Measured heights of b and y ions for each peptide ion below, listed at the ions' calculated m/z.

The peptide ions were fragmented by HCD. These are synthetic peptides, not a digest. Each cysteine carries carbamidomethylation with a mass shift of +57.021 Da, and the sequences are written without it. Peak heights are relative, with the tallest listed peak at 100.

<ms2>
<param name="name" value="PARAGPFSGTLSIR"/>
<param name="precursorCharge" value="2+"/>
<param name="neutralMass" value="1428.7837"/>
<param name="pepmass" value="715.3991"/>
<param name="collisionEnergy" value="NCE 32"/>
<mz>169.097 175.119 288.203 325.198 375.235 396.235 471.743 571.801 631.354 666.873 733.420 880.489 942.479 977.541 1034.563 1055.563 1105.600 1142.595 1255.679</mz>
<intensity>13 100 13 23 7 8 12 9 27 10 15 7 17 26 55 12 51 20 22</intensity>
<ion>"b2" "y1" "y2" "b3" "y3" "b4" "b10++" "b12++" "y12++" "y13++" "y7" "y8" "b10" "y9" "y10" "b11" "y11" "b12" "b13"</ion>
</ms2>

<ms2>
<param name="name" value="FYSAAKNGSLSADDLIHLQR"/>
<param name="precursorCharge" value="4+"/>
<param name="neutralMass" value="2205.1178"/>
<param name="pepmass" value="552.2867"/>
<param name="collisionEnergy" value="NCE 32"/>
<mz>175.119 277.164 303.178 311.139 333.706 389.875 390.248 398.171 416.262 447.761 505.275 540.793 553.320 556.301 579.980 584.309 599.299 603.659 632.669 635.323 640.852 666.405 684.367 687.024 712.878 769.900 782.383 833.947 869.466 894.516 904.984 926.437 1009.543 1080.580 1167.612 1280.696</mz>
<intensity>11 26 13 25 9 1 8 4 23 12 11 13 75 14 14 33 2 10 100 1 8 25 7 19 13 19 1 7 5 7 2 2 8 5 7 1</intensity>
<ion>"y1" "y4++" "y2" "b2" "y5++" "y10+++" "y6++" "b3" "y3" "y7++" "y8++" "y9++" "y4" "y15+++" "y16+++" "y10++" "b12++" "y17+++" "y18+++" "b18+++" "y11++" "y5" "y12++" "y19+++" "y13++" "y14++" "b7" "y15++" "y16++" "y7" "y17++" "b9" "y8" "y9" "y10" "y11"</ion>
</ms2>

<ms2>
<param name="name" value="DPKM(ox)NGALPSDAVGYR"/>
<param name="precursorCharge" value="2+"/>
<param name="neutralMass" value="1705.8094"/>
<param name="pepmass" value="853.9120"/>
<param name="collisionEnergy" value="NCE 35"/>
<mz>175.119 213.087 338.182 341.182 395.204 422.205 432.714 488.217 494.272 565.309 680.336 730.319 747.872 767.368 796.398 843.403 864.421 977.505 1027.488 1048.542 1105.564 1219.607 1366.642</mz>
<intensity>14 9 2 14 10 2 2 3 4 48 5 1 6 4 16 3 100 27 1 13 26 33 8</intensity>
<ion>"y1" "b2" "y2" "b3" "y3" "b8++" "y8++" "b4" "y4" "y5" "y6" "b7" "y14++" "y7" "y15++" "b8" "y8" "y9" "b10" "y10" "y11" "y12" "y13"</ion>
</ms2>

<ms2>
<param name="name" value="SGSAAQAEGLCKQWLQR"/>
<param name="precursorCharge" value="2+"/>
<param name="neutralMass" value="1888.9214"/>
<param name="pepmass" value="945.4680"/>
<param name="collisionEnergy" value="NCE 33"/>
<mz>145.061 175.119 232.093 303.130 303.178 374.167 416.262 502.226 573.263 594.819 602.341 659.340 694.859 702.305 730.399 758.888 794.407 829.925 858.494 872.411 873.441 901.952 1018.525 1032.442 1131.609 1160.536 1188.631 1288.595 1317.673 1388.710 1474.674 1516.769 1587.806</mz>
<intensity>4 23 20 21 23 34 24 14 15 9 41 7 18 8 36 18 27 14 24 5 12 5 55 1 18 1 100 8 69 75 3 22 10</intensity>
<ion>"b2" "y1" "b3" "b4" "y2" "b5" "y3" "b6" "b7" "y9++" "y4" "y10++" "y11++" "b8" "y5" "y12++" "y13++" "y14++" "y6" "b10" "y15++" "y16++" "y7" "b11" "y8" "b12" "y9" "b13" "y10" "y11" "b14" "y12" "y13"</ion>
</ms2>

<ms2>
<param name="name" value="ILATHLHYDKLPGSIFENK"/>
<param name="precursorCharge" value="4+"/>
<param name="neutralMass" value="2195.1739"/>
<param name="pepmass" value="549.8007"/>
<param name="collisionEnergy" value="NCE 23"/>
<mz>147.113 227.175 261.156 298.213 393.735 446.232 468.266 475.266 502.774 516.600 537.267 553.979 554.295 596.827 599.981 603.002 624.335 633.664 646.016 650.351 653.369 657.343 684.030 695.037 705.867 737.383 773.922 774.396 891.457</mz>
<intensity>1 12 3 1 1 7 1 1 1 1 2 1 2 4 2 1 1 4 3 1 1 100 1 37 1 1 1 1 6</intensity>
<ion>"y1" "b2" "y2" "b3" "b7++" "y8++" "b12+++" "b8++" "y9++" "y13+++" "y4" "b15+++" "y14+++" "b10++" "y15+++" "b16+++" "y11++" "y16+++" "b17+++" "y5" "b11++" "y17+++" "b18+++" "y18+++" "y12++" "y6" "b14++" "y13++" "y8"</ion>
</ms2>

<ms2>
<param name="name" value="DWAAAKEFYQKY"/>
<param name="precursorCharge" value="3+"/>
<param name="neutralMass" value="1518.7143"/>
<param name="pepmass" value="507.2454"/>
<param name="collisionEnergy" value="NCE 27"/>
<mz>182.081 302.114 310.176 373.151 374.687 438.235 444.188 503.256 538.774 574.293 601.298 609.811 748.366 877.409 1005.504 1076.541</mz>
<intensity>22 28 10 5 1 2 1 5 11 31 9 100 3 5 1 1</intensity>
<ion>"y1" "b2" "y2" "b3" "y5++" "y3" "b4" "y7++" "y8++" "y9++" "y4" "y10++" "y5" "y6" "y7" "y8"</ion>
</ms2>

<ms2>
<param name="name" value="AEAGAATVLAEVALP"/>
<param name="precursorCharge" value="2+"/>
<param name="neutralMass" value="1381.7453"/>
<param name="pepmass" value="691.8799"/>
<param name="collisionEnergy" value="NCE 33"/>
<mz>116.071 201.087 229.155 272.124 400.183 471.220 671.336 784.420 855.457 984.500 1083.568 1154.605</mz>
<intensity>100 31 19 9 8 6 16 19 14 39 11 9</intensity>
<ion>"y1" "b2" "y2" "b3" "b5" "b6" "b8" "b9" "b10" "b11" "b12" "b13"</ion>
</ms2>

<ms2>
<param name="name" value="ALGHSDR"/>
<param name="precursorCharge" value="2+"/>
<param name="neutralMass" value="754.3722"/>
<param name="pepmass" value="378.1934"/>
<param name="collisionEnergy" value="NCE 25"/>
<mz>175.119 185.128 257.622 286.133 342.675 377.178 514.237 571.258</mz>
<intensity>19 19 33 75 38 26 7 100</intensity>
<ion>"y1" "b2" "y4++" "y5++" "y6++" "y3" "y4" "y5"</ion>
</ms2>